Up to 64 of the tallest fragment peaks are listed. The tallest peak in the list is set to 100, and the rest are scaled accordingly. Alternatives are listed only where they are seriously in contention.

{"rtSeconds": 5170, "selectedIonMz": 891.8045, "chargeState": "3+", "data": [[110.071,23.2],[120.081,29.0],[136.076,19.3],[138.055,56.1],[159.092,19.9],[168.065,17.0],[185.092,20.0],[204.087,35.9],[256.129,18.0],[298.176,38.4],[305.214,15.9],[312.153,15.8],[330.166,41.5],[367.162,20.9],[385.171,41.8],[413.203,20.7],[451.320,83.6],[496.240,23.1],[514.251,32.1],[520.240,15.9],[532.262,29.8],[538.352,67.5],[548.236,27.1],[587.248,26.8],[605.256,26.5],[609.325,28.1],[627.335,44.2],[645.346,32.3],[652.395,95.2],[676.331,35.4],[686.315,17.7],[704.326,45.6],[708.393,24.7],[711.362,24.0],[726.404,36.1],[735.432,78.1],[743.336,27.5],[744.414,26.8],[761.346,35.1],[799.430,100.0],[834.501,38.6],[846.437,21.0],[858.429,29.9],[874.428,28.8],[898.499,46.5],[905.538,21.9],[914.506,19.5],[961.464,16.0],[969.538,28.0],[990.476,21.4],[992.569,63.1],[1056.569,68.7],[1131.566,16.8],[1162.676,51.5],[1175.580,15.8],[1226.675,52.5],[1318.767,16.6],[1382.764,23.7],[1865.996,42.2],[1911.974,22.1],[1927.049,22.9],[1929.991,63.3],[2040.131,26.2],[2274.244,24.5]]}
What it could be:
- TTLTDLVPGTEYGVGISAVM(ox)NSK(tmtpro)	secure, 99%
Modifications: oxidation on M20 and a TMTpro tag on K23
Monoisotopic mass: 2672.3903 Da
Cleavages seen: 11 of 22
Source protein: Tenascin-R (Tnr, Q05546)
Residues: 650-672
Protein's organism: Rattus norvegicus
Observed mass: 2672.392 Da
Annotated peaks: 451.320 = y1, 538.352 = y2, 652.395 = y3, 799.430 = y4, 969.538 = y6, 1056.569 = y7, 1226.675 = y9, 1382.764 = y11, 1929.991 = y16, 532.262 = b5, 645.346 = b6, 744.414 = b7, 735.432 = y4-CH4SO, 834.501 = y5-CH4SO, 905.538 = y6-CH4SO, 992.569 = y7-CH4SO, 1162.676 = y9-CH4SO, 1318.767 = y11-CH4SO, 1865.996 = y16-CH4SO, 1911.974 = y16-H2O, 185.092 = b2-H2O, 298.176 = b3-H2O, 514.251 = b5-H2O, 627.335 = b6-H2O, 726.404 = b7-H2O, 256.129 = int PGT, 312.153 = int LTD-H2O, 330.166 = int LTD, 385.171 = int PGTE, 548.236 = int PGTEY, 605.256 = int PGTEYG, 136.076 = immonium Y, 305.214 = tag ion

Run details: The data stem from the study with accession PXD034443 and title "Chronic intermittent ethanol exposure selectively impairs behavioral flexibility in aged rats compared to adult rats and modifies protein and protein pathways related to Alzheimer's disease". The specimen is from Rattus norvegicus. Conditions of this sample: material: hippocampus; time: young adult (8 weeks old at start); tmt mix: ethanol gavage and water gavage rats; fraction: 23. Enzyme used for proteolysis: trypsin. Instrument = Q Exactive HF.